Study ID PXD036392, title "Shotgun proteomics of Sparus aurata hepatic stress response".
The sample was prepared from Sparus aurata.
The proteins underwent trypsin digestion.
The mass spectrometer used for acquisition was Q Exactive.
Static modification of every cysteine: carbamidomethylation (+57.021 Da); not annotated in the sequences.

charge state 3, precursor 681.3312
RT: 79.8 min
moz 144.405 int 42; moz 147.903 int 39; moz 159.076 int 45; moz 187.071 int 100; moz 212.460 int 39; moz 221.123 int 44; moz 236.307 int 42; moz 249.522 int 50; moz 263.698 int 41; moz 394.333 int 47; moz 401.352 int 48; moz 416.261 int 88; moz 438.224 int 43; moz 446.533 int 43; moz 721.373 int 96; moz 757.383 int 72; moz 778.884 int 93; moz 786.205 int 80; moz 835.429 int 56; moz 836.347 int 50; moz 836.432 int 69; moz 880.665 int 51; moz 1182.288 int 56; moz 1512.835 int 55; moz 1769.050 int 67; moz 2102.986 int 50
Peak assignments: 159.076 a2, 187.071 b2, 416.261 y4, 721.373 y13^2+, 757.383 y7, 778.884 y14^2+, 835.429 y15^2+
Suggested sequence: ADADLDNSVERVPEDLAGR 90%
Modifications: none | Species: Sparus aurata | Neutral mass: 2040.972 Da